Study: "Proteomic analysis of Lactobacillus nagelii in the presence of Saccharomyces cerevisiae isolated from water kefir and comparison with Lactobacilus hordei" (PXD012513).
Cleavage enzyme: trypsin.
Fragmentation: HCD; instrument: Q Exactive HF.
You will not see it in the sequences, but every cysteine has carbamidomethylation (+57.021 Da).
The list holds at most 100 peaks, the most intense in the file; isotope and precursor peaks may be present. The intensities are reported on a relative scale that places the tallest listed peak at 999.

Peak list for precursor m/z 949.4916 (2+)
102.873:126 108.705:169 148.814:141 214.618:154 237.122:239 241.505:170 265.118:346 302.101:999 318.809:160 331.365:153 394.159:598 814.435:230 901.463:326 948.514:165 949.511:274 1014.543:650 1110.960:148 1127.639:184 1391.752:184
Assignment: TYEITYIISPAIDEAAK [0.90]
PTMs: none
Monoisotopic mass: 1896.9721 Da
From protein: Small ribosomal subunit protein bS6 (rpsF, A0A3Q8C882)
Position in protein: 2-18
Organism: Liquorilactobacillus hordei
Precursor neutral mass: 1896.969 Da
Residues the ladder does not order: T1-Y2, T5-Y6, P10-K17
Identified fragments: a2 at 237.122, b2 at 265.118, b3 at 394.159, y8 at 814.435, y9 at 901.463, y10 at 1014.543, y11 at 1127.639, y13 at 1391.752